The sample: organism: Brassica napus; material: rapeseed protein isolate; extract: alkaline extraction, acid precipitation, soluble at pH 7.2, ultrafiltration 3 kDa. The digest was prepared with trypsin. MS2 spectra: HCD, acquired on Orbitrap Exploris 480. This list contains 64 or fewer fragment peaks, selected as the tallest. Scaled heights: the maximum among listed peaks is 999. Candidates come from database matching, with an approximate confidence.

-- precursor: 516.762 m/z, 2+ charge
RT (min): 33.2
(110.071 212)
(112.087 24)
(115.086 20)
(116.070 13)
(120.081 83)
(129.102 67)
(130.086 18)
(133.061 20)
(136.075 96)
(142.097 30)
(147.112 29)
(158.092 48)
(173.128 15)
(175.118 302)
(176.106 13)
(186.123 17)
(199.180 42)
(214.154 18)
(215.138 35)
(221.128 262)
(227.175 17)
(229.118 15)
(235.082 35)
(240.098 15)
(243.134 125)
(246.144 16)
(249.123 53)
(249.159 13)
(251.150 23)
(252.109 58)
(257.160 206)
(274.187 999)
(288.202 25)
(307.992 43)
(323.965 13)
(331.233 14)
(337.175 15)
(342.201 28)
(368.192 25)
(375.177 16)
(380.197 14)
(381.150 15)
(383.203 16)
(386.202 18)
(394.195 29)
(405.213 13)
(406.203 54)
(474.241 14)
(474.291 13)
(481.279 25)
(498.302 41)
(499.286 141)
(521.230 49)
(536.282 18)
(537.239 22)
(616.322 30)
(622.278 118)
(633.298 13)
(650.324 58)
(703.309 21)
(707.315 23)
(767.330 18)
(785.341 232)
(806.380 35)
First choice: NHEGVLHLN
Certainty: 0.80
What each peak is:
imm(H)	110.071
y_1	133.061
y_2-NH3	229.118
b_2-NH3	235.082
y_2	246.144
b_2	252.109
b_3	381.150
y_3	383.203
b_7++	394.195
b_5	537.239
b_6-NH3	633.298
b_6	650.324